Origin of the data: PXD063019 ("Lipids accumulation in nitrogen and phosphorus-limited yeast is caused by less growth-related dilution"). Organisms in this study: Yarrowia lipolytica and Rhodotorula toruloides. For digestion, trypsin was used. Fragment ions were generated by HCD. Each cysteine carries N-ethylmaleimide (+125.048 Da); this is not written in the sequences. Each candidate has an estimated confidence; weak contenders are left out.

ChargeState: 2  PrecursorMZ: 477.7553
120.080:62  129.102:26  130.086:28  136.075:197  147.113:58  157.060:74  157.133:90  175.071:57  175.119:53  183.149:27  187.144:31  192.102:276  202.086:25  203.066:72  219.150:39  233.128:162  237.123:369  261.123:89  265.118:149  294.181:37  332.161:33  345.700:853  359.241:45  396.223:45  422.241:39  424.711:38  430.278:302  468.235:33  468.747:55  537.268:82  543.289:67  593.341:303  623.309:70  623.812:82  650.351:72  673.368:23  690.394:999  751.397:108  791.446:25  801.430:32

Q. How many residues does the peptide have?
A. The peptide has 8 residues.

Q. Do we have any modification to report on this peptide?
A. No, there is none to report.

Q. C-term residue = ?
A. Arginine, written R.

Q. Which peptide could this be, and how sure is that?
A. YTPYAALR (confidence 99%)

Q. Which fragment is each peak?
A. Y immonium = 136.08, y1 = 175.12, int. PY-CO = 233.13, a2 = 237.12, int. PY = 261.12, b2 = 265.12, int. PYA = 332.16, y6^2+ = 345.70, y3 = 359.24, y7^2+ = 396.22, y4 = 430.28, precursor-H2O^2+ = 468.75, y5 = 593.34, y6-NH3 = 673.37, y6 = 690.39, y7 = 791.45
Probably mixed in: SDTLDGAFK (2+), giving y1 = 147.11, b2 = 203.07, y2 = 294.18, y4 = 422.24, y5 = 537.27, y6 = 650.35, y7 = 751.40